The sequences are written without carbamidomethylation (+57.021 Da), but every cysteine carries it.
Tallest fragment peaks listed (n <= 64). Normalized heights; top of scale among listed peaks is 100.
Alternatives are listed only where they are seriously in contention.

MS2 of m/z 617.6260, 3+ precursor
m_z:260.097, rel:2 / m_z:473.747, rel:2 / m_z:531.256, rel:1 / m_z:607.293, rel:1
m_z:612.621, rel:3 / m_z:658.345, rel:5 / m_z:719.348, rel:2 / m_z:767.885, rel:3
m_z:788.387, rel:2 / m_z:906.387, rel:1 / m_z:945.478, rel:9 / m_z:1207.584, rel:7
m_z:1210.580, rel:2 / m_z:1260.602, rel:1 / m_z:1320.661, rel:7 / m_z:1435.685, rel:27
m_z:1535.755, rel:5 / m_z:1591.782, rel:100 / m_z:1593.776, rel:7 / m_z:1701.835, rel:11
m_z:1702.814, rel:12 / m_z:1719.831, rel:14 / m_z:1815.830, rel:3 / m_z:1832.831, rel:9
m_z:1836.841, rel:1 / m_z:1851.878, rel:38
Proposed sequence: MQGVDIFDMRPLDASR (confidence 99%)
Formula: C78H127N23O25S2; Monoisotopic mass: 1849.8815 Da; Backbone bonds with an ion: 8 of 15; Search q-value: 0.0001; Source protein: Cytochrome c oxidase subunit 4, mitochondrial (PDIGIT_LOCUS7793, A0A9W4UHC9); Position in protein: 94-109
Annotation: y14+ 1591.782; y12+ 1435.685; y15+ 1719.831; y15-NH3+ 1702.814; y15-H2O+ 1701.835; y8+ 945.478; y10+ 1207.584; y11+ 1320.661; y6+ 658.345; y13++ 767.885; b8+ 906.387

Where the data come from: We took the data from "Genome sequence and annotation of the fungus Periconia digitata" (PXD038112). The sample analysed here came from Periconia digitata. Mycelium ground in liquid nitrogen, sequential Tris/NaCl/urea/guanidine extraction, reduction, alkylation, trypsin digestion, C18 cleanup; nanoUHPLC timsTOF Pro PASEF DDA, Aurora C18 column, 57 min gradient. Experimental condition: strain: Y3 (CNCM I-4278); material: mycelium. Digestion protease: trypsin. MS/MS acquired on timsTOF Pro.